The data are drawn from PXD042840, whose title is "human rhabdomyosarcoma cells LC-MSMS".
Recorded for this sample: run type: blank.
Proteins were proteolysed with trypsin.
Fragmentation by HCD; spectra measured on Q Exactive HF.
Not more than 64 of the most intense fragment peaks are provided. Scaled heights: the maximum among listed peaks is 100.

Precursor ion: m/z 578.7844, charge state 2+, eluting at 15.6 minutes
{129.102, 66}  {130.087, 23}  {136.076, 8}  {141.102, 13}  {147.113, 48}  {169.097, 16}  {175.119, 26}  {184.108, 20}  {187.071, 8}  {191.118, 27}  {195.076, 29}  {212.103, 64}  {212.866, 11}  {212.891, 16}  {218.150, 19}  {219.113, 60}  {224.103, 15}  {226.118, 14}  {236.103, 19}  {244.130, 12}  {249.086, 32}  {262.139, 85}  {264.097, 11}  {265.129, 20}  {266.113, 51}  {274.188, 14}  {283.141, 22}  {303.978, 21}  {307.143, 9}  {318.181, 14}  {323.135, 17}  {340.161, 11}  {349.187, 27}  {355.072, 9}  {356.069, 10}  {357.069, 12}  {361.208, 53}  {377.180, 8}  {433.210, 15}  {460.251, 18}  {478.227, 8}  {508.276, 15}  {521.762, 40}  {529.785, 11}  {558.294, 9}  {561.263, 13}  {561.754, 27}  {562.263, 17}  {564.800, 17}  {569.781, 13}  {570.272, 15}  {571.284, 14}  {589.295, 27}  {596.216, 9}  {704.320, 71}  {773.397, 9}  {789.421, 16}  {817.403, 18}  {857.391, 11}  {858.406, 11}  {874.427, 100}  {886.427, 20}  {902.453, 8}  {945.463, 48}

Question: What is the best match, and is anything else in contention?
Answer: NPAGLDENQAK
Confidence: 0.99

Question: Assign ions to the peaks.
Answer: 874.43 = y8; 704.32 = y6; 129.10 = y1-H2O; 212.10 = b2; 266.11 = b3-NH3; 147.11 = y1; 945.46 = y9; 521.76 = y10(2+); 195.08 = b2-NH3; 589.30 = y5; 130.09 = y1-NH3; 283.14 = b3; 184.11 = a2; 265.13 = b3-H2O; 218.15 = y2; 460.25 = y4; 817.40 = y7; 323.14 = b4-NH3; 169.10 = internal PA; 570.27 = precursor-NH3(2+); 571.28 = y5-H2O; 226.12 = internal PAG; 141.10 = internal PA-CO; 569.78 = precursor-H2O(2+); 340.16 = b4

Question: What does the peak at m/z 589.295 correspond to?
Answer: That peak, m/z 589.295, is y5: the last 5 residues (ENQAK), charge 1+.

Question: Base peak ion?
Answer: The ion observed at m/z 874.427 is y8. It represents the last 8 residues (GLDENQAK), charge 1+.

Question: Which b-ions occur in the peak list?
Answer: b2, b3 and b4.

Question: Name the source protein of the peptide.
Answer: Sodium-coupled neutral amino acid transporter 4 (SLC38A4, Q969I6), residues 293 to 303.